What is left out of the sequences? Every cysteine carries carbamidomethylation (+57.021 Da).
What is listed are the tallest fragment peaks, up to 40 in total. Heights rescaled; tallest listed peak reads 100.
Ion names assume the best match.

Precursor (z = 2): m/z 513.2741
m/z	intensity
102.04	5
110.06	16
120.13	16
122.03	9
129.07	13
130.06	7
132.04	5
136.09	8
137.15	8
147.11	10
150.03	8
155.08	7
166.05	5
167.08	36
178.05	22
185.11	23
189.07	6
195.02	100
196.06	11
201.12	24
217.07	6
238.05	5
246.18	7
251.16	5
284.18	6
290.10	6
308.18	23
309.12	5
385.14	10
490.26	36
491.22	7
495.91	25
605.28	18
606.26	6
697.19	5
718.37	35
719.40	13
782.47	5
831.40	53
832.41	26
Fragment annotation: 185.11 [y1 +R[Label:13C(6)15N(4)]] | 490.26 [y4 +SFA] | 605.28 [y5 +D] | 718.37 [y6 +L] | 831.40 [y7 +L] | 195.02 [b2 +GH] | 308.18 [b3 +L] | 238.05 [y2-H2O] | 385.14 [y3-H2O] | 178.05 [b2-NH3] | 290.10 [b3-H2O] | 167.08 [a2] | 110.06 [Imm-H] | 120.13 [Imm-F] | 491.22 [y4 isotope] | 606.26 [y5 isotope] | 719.40 [y6 isotope] | 832.41 [y7 isotope]
Rank 1: GHLLDSFAR[Label:13C(6)15N(4)] [confident]
PTMs: a heavy SILAC label on R9
Formula: C39[13C]6H70N10[15N]4O13
Bond coverage: 5 of 8
Source protein: Xaa-Pro aminopeptidase 1 (XPNPEP1, Q9NQW7)
Location: 465-473

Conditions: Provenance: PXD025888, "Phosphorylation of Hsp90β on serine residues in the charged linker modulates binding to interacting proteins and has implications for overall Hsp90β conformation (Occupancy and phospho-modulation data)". The sample was obtained from Homo sapiens. MS/MS acquired on Orbitrap Fusion. Low-resolution MS/MS; allow 0.5 m/z on fragment masses.